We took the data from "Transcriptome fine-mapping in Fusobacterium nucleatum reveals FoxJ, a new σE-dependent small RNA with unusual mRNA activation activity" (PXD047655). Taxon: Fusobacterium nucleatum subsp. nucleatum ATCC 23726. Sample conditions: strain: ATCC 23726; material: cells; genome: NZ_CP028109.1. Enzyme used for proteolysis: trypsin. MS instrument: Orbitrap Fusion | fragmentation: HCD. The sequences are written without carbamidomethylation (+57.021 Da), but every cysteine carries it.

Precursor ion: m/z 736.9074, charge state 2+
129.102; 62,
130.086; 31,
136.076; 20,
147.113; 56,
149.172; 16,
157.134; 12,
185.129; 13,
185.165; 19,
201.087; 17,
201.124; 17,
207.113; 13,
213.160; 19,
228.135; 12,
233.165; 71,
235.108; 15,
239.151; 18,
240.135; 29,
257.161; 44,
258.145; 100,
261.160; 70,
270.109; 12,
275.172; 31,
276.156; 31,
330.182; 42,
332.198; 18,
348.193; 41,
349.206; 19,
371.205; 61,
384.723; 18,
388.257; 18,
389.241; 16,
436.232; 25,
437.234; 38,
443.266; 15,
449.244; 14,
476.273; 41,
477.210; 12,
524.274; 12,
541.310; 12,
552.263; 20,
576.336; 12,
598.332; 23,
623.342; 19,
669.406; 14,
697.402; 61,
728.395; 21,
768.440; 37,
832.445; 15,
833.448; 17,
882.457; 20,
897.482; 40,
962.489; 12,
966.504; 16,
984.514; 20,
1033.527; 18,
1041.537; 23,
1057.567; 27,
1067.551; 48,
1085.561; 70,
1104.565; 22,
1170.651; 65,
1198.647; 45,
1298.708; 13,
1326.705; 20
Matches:
  RVN[Deamidated]GIGVAESTIQK, 90%
Elemental formula: C62H109N19O22
Theoretical neutral mass: 1471.7995 Da
Error: +0.5 ppm
Intensity explained: 57%
Bond coverage: 10 of 13
Protein's organism: Fusobacterium nucleatum
Measured neutral mass: 1471.800 Da
Interpreted peaks: 258.145 y2-NH3 | 1085.561 b11 | 1170.651 a12 | 129.102 y1-H2O | 697.402 b7 | 371.205 b3 | 147.113 y1 | 1067.551 b11-H2O | 1198.647 b12 | 257.161 y2-H2O | 897.482 b9 | 768.440 b8 | 275.172 y2 | 130.086 y1-NH3 | 1057.567 a11 | 598.332 b6 | 728.395 prec-NH3^2 | 1326.705 b13 | 984.514 b10 | 349.206 b7^2 | 239.151 b2-NH3 | 388.257 y3 | 384.723 b8^2 | 201.087 AE internal | 966.504 b10-H2O | 669.406 a7 | 449.244 b9^2 | 1298.708 y13-H2O | 541.310 b5 | 228.135 GIG internal | 576.336 y5